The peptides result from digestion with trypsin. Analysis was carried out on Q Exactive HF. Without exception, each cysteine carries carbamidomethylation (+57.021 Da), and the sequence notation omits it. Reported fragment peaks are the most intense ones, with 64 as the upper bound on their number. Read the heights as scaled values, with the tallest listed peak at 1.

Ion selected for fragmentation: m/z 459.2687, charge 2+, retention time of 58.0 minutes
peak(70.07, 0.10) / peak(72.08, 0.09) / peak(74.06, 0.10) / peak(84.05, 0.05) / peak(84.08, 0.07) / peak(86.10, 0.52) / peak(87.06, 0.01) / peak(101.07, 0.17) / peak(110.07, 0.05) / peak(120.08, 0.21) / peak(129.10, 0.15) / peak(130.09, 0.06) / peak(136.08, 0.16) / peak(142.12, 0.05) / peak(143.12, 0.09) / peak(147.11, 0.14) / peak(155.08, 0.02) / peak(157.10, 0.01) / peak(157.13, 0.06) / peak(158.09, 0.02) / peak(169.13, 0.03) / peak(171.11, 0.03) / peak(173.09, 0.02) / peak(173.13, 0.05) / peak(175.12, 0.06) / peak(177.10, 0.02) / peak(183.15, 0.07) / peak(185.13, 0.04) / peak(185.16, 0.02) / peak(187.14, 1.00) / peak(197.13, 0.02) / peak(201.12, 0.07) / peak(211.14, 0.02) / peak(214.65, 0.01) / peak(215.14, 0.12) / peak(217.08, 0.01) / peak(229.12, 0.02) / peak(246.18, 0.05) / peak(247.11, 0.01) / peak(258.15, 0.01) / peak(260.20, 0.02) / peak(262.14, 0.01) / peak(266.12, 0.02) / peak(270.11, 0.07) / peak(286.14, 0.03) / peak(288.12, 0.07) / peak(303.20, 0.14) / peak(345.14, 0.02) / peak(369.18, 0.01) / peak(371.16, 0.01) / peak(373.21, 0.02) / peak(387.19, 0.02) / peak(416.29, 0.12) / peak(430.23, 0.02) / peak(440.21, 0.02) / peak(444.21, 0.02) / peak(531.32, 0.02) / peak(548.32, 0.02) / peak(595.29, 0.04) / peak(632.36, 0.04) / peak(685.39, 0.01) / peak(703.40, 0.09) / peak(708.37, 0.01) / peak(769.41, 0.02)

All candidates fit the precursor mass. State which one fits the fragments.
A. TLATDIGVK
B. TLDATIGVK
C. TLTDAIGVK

Answer A: TLATDIGVK.

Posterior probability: 99%
Peak annotations:
72.08	V immonium
74.06	a1
84.08	K-17 immonium
86.10	L/I immonium
129.10	y1-18
130.09	y1-17
143.12	IG-28 internal
147.11	y1
155.08	AT-18 internal
157.10	GV internal
157.13	LA-28 internal
171.11	IG internal
173.09	AT internal
185.13	LA internal
187.14	a2
197.13	b2-18
201.12	DI-28 internal
215.14	b2
217.08	TD internal
229.12	DI internal
246.18	y2
270.11	ATD-18 internal
286.14	DIG internal
288.12	ATD internal
303.20	y3
387.19	TDIG internal
416.29	y4
531.32	y5
632.36	y6
685.39	y7-18
703.40	y7